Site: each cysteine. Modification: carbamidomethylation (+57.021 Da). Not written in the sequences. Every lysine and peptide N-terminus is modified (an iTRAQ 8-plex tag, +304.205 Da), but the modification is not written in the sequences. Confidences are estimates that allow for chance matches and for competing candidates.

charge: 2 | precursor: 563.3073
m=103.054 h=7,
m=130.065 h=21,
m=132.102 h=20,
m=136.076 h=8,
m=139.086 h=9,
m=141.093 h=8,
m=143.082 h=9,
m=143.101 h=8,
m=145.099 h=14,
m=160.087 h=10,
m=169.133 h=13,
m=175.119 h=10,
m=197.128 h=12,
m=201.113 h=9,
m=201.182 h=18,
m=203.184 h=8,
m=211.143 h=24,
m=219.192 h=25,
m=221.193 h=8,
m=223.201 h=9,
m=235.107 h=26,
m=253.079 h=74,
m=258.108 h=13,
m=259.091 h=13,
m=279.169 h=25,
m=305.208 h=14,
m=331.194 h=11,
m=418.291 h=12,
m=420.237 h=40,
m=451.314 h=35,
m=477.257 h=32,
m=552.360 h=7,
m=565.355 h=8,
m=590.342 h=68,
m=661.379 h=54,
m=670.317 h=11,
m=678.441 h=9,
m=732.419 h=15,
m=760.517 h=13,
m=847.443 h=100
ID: DGLAADFL
ID confidence: firm, 99%
Mods: only the fixed ones | Calculated monoisotopic mass: 1124.6020 Da | Intensity explained: 45% | Backbone bonds with an ion: 7 of 7 | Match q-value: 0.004 | Taxon: Penaeus vannamei | Order not fixed by the main ion series: none
Peak annotations:
m=103.054 h=7 (?),
m=130.065 h=21 (?),
m=132.102 h=20 (y1),
m=136.076 h=8 (?),
m=139.086 h=9 (?),
m=141.093 h=8 (?),
m=143.082 h=9 (int AA),
m=143.101 h=8 (?),
m=145.099 h=14 (?),
m=160.087 h=10 (?),
m=169.133 h=13 (?),
m=175.119 h=10 (?),
m=197.128 h=12 (?),
m=201.113 h=9 (?),
m=201.182 h=18 (?),
m=203.184 h=8 (?),
m=211.143 h=24 (?),
m=219.192 h=25 (?),
m=221.193 h=8 (?),
m=223.201 h=9 (?),
m=235.107 h=26 (?),
m=253.079 h=74 (?),
m=258.108 h=13 (int AAD),
m=259.091 h=13 (?),
m=279.169 h=25 (y2),
m=305.208 h=14 (?),
m=331.194 h=11 (?),
m=418.291 h=12 (?),
m=420.237 h=40 (b1),
m=451.314 h=35 (?),
m=477.257 h=32 (b2),
m=552.360 h=7 (?),
m=565.355 h=8 (?),
m=590.342 h=68 (b3),
m=661.379 h=54 (b4),
m=670.317 h=11 (?),
m=678.441 h=9 (?),
m=732.419 h=15 (b5),
m=760.517 h=13 (?),
m=847.443 h=100 (b6)

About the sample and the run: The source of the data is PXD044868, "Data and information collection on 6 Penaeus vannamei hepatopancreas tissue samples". Taxon: Penaeus vannamei. Experimental condition: material: hepatopancreas; treatment: white spot syndrome virus infection; time: 12 h post infection. Cleavage enzyme: trypsin. MS used: Q Exactive HF.